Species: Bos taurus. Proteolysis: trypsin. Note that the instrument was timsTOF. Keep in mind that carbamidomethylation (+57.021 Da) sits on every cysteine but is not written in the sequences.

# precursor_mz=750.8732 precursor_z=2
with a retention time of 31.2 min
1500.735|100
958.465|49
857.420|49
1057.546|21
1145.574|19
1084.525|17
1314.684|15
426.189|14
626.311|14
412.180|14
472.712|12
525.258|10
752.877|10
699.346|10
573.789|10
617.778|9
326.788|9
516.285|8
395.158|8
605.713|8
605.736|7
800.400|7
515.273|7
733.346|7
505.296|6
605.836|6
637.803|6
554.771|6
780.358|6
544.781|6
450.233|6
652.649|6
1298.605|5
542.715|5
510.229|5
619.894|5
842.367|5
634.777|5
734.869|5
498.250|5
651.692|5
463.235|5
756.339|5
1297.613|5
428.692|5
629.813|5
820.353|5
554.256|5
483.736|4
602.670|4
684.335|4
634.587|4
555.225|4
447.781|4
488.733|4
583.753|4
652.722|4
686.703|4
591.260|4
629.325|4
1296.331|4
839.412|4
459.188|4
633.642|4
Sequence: GEGLSVTGTVCHVGK 99%
PTMs: only the fixed ones
Molecular formula: C62H105N19O22S
Intensity explained: 49%
Protein's organism: Bos taurus
Measured neutral mass: 1499.732 Da
Stretches of unproven order: G1-E2, L4-S5, V10-V13, G14-K15
Fragment annotation: [(699.346, "y6"), (800.400, "y7"), (857.420, "y8"), (958.465, "y9"), (1057.546, "y10"), (629.325, "y12^2+"), (1314.684, "y13"), (1297.613, "b13"), (839.412, "y8-H2O"), (426.189, "b5-H2O"), (525.258, "b6-H2O"), (626.311, "b7-H2O"), (1500.735, "precursor"), (1298.605, "b13 isotope")]